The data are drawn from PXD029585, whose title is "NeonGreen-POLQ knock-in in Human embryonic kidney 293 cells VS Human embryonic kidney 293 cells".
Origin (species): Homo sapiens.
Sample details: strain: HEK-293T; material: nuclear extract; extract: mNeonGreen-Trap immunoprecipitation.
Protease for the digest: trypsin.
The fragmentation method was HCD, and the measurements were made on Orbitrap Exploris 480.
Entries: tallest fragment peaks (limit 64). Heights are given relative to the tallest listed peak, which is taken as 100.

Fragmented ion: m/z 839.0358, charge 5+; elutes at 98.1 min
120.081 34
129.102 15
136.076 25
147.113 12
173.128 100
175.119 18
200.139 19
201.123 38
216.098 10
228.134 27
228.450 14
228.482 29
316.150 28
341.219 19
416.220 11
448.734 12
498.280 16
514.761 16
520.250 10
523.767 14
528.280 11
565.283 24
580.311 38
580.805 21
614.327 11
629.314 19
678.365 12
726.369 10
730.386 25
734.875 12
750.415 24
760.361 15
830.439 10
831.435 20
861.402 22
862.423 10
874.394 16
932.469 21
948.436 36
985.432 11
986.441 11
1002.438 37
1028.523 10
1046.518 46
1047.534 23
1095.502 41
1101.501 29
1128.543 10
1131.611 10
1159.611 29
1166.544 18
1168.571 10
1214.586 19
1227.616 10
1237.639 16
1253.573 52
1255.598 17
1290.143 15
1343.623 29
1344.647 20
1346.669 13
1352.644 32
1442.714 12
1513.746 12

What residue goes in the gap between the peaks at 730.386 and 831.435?
The observed gap, 101.049, agrees with the residue mass of threonine (T), 101.048.

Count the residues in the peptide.
The peptide has 38 residues.

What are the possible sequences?
ERFSPLTTNLINLLAENGRLSNTQGVVSAFSTMMSVHR
Estimated confidence: 99%

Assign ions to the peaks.
173.13  internal-LS-CO
1253.57  y11
1046.52  b9
1095.50  y9
201.12  internal-LS
580.31  b10 2+
948.44  y8
120.08  imm(F)
1352.64  y12
1159.61  b10
228.13  internal-NL
730.39  b6
750.42  b13 2+
861.40  y7
932.47  b8
831.44  b7
200.14  internal-NL-CO
629.31  y5
341.22  internal-NLI
1166.54  y10
175.12  y1
514.76  b9-H2O 2+
498.28  y4
760.36  y6
1290.14  y24 2+
523.77  b9 2+
1346.67  y25 2+
416.22  b7 2+
520.25  b4
726.37  y13 2+
1131.61  a10
216.10  internal-TN
1028.52  b9-H2O

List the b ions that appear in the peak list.
b4, b6, b7, b8, b9, b10 and b13.

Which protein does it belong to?
ATP synthase peripheral stalk subunit OSCP, mitochondrial (ATP5PO, P48047), residues 99 to 136.

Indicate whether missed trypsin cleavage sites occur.
The enzyme failed to cut after R2 and R19, giving a count of 2.

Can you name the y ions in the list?
y1, y4, y5, y6, y7, y8, y9, y10, y11, y12, y13, y24 and y25.